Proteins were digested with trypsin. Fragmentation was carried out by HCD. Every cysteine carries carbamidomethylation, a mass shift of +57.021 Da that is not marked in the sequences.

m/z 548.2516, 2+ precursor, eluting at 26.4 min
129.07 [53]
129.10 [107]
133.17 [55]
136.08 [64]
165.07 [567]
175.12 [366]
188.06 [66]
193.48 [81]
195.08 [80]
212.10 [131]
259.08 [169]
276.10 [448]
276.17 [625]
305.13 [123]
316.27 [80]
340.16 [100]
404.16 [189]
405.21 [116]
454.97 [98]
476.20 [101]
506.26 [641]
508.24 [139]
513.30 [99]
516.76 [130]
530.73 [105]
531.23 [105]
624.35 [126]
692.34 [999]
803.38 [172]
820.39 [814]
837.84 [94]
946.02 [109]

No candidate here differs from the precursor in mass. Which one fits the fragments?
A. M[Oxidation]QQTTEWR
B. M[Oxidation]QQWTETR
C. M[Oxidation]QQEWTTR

Selected: B, M[Oxidation]QQWTETR.

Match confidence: 99%
Peak annotations: y1 = 175.12, b2-CH4SO = 212.10, b2-NH3 = 259.08, b2 = 276.10, y2 = 276.17, b3-CH4SO = 340.16, b3 = 404.16, y3 = 405.21, y4 = 506.26, y5 = 692.34, y6-NH3 = 803.38, y6 = 820.39